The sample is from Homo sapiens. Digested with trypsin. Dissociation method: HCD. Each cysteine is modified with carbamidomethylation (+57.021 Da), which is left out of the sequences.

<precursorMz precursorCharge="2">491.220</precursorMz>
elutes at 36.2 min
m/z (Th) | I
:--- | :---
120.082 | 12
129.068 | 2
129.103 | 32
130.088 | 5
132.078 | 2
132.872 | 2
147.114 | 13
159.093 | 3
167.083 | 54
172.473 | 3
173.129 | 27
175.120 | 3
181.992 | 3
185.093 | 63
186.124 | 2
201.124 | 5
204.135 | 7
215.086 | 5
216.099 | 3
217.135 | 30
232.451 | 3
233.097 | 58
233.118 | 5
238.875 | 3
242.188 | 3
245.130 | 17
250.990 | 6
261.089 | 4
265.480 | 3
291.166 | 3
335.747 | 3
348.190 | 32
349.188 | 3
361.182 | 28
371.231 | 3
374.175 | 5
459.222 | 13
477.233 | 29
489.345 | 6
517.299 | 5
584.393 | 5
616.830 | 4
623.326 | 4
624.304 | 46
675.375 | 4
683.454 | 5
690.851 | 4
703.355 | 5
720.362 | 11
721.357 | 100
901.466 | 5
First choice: EMPFQ[Deamidated]GSGK
How sure: very high
Elemental formula: C42H64N10O15S
From protein: Interleukin-4 receptor subunit alpha (IL4R, P24394)
Species: Homo sapiens
Measured neutral mass: 980.425 Da
Peak labels:
immonium F 120.082
y1-18 129.103
y1-17 130.088
y1 147.114
y2-18 186.124
y2 204.135
int(PF-28) 217.135
a2 233.097
int(PF) 245.130
b2 261.089
y3 291.166
y4 348.190
y7(2+) 361.182
int(PFQ[Deamidated]) 374.175
y5-18 459.222
y5 477.233
y6 624.304
y7 721.357